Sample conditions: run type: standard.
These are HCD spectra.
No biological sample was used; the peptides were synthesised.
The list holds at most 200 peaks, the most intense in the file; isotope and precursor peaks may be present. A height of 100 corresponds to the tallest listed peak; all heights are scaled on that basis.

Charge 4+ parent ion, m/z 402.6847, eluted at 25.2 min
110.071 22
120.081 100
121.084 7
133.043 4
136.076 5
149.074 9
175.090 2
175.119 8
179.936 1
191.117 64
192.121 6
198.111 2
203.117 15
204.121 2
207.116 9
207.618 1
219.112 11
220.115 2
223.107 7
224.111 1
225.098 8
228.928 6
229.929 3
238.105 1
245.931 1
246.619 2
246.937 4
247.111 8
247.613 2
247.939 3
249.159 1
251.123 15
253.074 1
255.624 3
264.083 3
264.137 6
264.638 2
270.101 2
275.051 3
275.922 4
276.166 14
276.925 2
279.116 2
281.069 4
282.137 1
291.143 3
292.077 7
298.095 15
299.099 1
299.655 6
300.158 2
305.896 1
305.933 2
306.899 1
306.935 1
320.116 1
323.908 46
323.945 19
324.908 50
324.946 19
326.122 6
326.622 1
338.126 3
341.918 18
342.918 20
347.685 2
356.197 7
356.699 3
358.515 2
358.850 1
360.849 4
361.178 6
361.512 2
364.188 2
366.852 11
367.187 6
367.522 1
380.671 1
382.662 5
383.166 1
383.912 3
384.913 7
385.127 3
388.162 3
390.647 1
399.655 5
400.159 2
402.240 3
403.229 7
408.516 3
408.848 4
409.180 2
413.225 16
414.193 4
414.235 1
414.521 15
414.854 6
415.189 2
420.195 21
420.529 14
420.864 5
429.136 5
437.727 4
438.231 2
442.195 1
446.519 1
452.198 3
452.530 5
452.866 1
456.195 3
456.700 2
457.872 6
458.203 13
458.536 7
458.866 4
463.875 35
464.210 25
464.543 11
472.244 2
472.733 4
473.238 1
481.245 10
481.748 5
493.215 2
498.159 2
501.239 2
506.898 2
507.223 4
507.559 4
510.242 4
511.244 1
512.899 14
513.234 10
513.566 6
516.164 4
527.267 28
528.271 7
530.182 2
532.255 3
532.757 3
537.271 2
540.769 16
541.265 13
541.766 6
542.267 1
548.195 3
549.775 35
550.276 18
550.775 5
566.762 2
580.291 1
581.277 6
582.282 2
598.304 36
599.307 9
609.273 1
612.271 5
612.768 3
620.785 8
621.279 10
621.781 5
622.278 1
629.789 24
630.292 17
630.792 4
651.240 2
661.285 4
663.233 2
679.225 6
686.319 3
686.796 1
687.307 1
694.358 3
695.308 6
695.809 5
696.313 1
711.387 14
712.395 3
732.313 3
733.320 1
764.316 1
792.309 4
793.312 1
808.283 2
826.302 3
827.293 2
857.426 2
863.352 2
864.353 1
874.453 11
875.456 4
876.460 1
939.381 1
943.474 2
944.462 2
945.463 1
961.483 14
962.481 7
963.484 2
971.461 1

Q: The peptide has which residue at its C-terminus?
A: R, that is, arginine.

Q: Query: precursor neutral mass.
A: Computed: 1606.710 Da. Method: (m/z − 1.00728) × 4.

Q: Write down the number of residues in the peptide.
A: 13 residues long.

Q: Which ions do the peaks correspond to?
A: [(175.119, "y1 +R"), (276.166, "y2 +T"), (413.225, "y3 +H"), (207.116, "y3++"), (527.267, "y4 +N"), (264.137, "y4++"), (598.304, "y5 +A"), (299.655, "y5++"), (711.387, "y6 +L"), (356.197, "y6++"), (874.453, "y7 +Y"), (437.727, "y7++"), (961.483, "y8 +S"), (481.245, "y8++"), (549.775, "y9++ +H"), (366.852, "y9+++"), (629.789, "y10++ +C[Carbamidomethyl]"), (420.195, "y10+++"), (695.308, "y11++ +M"), (463.875, "y11+++"), (512.899, "y12+++ +F"), (219.112, "b2 +AF"), (198.111, "y3-H2O++"), (510.242, "y4-NH3"), (255.624, "y4-NH3++"), (580.291, "y5-H2O"), (581.277, "y5-NH3"), (291.143, "y5-NH3++"), (694.358, "y6-NH3"), (347.685, "y6-NH3++"), (857.426, "y7-NH3"), (943.474, "y8-H2O"), (944.462, "y8-NH3"), (472.244, "y8-H2O++"), (472.733, "y8-NH3++"), (540.769, "y9-H2O++"), (620.785, "y10-H2O++"), (621.279, "y10-NH3++"), (686.796, "y11-NH3++"), (191.117, "a2"), (225.098, "HS internal"), (251.123, "FM-CO internal"), (264.083, "MC[Carbamidomethyl]-CO internal"), (270.101, "C[Carbamidomethyl]H-CO internal"), (279.116, "FM internal"), (292.077, "MC[Carbamidomethyl] internal"), (298.095, "C[Carbamidomethyl]H internal"), (364.188, "SYL internal"), (385.127, "C[Carbamidomethyl]HS internal"), (388.162, "HSY internal"), (429.136, "MC[Carbamidomethyl]H internal"), (110.071, "H immonium"), (120.081, "F immonium"), (133.043, "C(cam) immonium"), (136.076, "Y immonium"), (121.084, "F immonium isotope"), (192.121, "a2 isotope"), (207.618, "y3++ isotope"), (220.115, "b2 isotope"), (264.638, "y4++ isotope"), (299.099, "C[Carbamidomethyl]H internal isotope"), (300.158, "y5++ isotope"), (356.699, "y6++ isotope"), (367.187, "y9+++ isotope"), (367.522, "y9+++ 2nd isotope"), (420.529, "y10+++ isotope"), (420.864, "y10+++ 2nd isotope"), (438.231, "y7++ isotope"), (464.210, "y11+++ isotope"), (464.543, "y11+++ 2nd isotope"), (473.238, "y8-NH3++ isotope"), (481.748, "y8++ isotope"), (511.244, "y4-NH3 isotope"), (513.234, "y12+++ isotope"), (513.566, "y12+++ 2nd isotope"), (528.271, "y4 isotope"), (541.265, "y9-H2O++ isotope"), (541.766, "y9-H2O++ 2nd isotope"), (542.267, "y9-H2O++ 3rd isotope"), (550.276, "y9++ isotope"), (550.775, "y9++ 2nd isotope"), (582.282, "y5-NH3 isotope"), (599.307, "y5 isotope"), (621.781, "y10-NH3++ isotope"), (622.278, "y10-NH3++ 2nd isotope"), (630.292, "y10++ isotope"), (630.792, "y10++ 2nd isotope"), (695.809, "y11++ isotope"), (696.313, "y11++ 2nd isotope"), (712.395, "y6 isotope"), (875.456, "y7 isotope"), (876.460, "y7 2nd isotope"), (945.463, "y8-NH3 isotope"), (962.481, "y8 isotope"), (963.484, "y8 2nd isotope")]

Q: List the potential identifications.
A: AFMC[Carbamidomethyl]HSYLANHTR
Probability: 99%

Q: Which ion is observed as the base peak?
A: The peak at m/z 120.081 belongs to F immonium, i.e. the immonium ion of phenylalanine.